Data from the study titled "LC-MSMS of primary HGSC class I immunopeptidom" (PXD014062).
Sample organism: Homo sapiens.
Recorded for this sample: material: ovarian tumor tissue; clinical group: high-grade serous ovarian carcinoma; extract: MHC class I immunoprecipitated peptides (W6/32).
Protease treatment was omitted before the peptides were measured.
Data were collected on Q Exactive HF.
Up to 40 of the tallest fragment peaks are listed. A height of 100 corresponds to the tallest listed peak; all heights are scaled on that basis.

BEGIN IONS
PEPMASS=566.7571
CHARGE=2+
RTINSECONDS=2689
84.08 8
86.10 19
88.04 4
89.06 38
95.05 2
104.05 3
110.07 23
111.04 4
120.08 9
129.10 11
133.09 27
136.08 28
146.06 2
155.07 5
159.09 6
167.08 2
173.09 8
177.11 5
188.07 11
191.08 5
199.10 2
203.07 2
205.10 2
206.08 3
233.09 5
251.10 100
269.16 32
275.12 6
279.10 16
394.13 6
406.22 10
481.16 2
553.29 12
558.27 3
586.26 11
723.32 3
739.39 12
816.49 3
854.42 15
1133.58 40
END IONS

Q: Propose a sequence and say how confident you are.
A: DYDSVFHHL (prob. 99%)

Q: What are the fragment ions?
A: 251.10 a2, 269.16 y2, 136.08 Imm-Y, 110.07 Imm-H, 86.10 Imm-L/I, 279.10 b2, 854.42 y7, 553.29 y4, 739.39 y6, 406.22 y3, 120.08 Imm-F, 394.13 b3, 275.12 int. HH, 88.04 a1, 481.16 b4, 203.07 int. DS

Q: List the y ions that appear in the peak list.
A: y2, y3, y4, y6 and y7.